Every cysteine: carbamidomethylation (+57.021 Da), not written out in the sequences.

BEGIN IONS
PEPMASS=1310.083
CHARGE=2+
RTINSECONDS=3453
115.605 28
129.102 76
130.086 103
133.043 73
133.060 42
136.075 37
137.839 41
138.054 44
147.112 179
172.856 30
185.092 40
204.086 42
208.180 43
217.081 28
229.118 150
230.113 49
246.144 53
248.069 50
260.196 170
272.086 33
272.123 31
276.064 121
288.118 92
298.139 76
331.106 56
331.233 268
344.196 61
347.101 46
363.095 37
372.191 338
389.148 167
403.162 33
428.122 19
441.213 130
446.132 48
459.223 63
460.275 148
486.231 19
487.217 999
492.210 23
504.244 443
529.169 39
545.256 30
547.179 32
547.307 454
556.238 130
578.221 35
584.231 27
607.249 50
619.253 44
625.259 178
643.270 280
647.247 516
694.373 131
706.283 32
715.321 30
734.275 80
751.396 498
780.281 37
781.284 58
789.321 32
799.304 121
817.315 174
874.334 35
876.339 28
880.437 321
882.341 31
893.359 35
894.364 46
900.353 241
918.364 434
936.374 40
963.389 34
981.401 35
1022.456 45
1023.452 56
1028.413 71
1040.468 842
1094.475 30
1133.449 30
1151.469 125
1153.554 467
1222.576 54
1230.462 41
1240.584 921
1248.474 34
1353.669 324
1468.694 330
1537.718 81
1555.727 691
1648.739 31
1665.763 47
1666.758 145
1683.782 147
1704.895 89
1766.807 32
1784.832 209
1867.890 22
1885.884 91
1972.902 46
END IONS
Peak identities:
147.112 → y1
260.196 → y2
331.233 → y3
460.275 → y4
547.307 → y5
694.373 → y6
751.396 → y7
880.437 → y8
1040.468 → y9
1153.554 → y10
1240.584 → y11
1353.669 → y12
1468.694 → y13
1555.727 → y14
1683.782 → y15
1784.832 → y16
1885.884 → y17
1972.902 → y18
372.191 → b3
487.217 → b4
647.247 → b5
734.275 → b6
936.374 → b8
1151.469 → b10
129.102 → y1-H2O
130.086 → y1-NH3
1022.456 → y9-H2O
1222.576 → y11-H2O
1537.718 → y14-H2O
1665.763 → y15-H2O
1666.758 → y15-NH3
1766.807 → y16-H2O
817.315 → b7-H2O
918.364 → b8-H2O
1133.449 → b10-H2O
1248.474 → b11-H2O
344.196 → a3
459.223 → a4
619.253 → a5
706.283 → a6
217.081 → internal-SE
229.118 → internal-LD
230.113 → internal-TQ
248.069 → internal-CS
276.064 → internal-DC
288.118 → internal-SEA
347.101 → internal-CEG
363.095 → internal-DCS
389.148 → internal-LDC
403.162 → internal-LCE
133.043 → immonium C(cam)
1023.452 → y9-H2O iso1
Rank 1: [Gln->pyro-Glu]-QFLDCSTTQSDLSLCEGFSEALK 99%
Modified residues: cyclisation to pyroglutamate on the N-terminus; Chemical formula: C111H171N27O42S2; Share of listed intensity explained: 77%; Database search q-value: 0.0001; Taxon: Homo sapiens; Order not shown by the fragments: Q1-L3

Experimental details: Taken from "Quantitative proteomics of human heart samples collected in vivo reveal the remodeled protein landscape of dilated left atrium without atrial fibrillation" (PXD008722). Origin (species): Homo sapiens. Sample details: material: right atrium biopsy; clinical group: mitral valve regurgitation; fraction: 3. Digestion protease: trypsin. Fragmentation by HCD; spectra measured on Q Exactive.